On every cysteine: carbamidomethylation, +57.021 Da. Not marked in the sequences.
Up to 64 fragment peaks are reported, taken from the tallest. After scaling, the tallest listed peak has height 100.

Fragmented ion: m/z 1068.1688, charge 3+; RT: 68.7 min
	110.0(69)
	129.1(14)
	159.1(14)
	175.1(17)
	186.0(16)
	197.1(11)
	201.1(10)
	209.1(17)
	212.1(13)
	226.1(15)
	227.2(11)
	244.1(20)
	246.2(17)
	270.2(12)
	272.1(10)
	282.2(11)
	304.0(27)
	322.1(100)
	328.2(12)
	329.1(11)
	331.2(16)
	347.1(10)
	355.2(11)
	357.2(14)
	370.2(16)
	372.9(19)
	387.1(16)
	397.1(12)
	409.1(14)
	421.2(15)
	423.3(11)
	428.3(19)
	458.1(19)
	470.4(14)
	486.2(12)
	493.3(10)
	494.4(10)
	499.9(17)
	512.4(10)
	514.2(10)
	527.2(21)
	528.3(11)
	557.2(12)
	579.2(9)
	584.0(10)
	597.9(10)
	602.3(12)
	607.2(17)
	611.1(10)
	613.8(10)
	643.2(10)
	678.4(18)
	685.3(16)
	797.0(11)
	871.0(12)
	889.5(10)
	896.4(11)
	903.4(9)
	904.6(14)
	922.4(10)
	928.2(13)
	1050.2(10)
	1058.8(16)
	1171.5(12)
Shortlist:
1) ALHVGEAPNM(+15.99)VVCWGGHSINENEYLYAR	0.90
Modifications: oxidation on M10 | Elemental formula: C140H208N40O43S2 | Theoretical neutral mass: 3201.4760 Da | Intensity explained: 32% | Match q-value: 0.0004 | Order not shown by the fragments: A1-H3, G5-E6, P8-N9, M10-I19, N20-E23, Y24-L25
Peaks accounted for: 110.0 (Imm-H), 159.1 (Imm-W), 175.1 (y1), 246.2 (y2), 322.1 (b3), 409.1 (y3), 421.2 (b4), 607.2 (b6), 678.4 (b7), 685.3 (y5), 889.5 (b9), 1171.5 (y9)

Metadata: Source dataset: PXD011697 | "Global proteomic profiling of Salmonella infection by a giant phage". Taxonomy: Salmonella phage SPN3US. Conditions of this sample: material: cells; medium: M9CA medium with glucose. Protease used: trypsin. Run on Orbitrap Fusion Lumos. Low-resolution MS/MS; allow 0.5 m/z on fragment masses.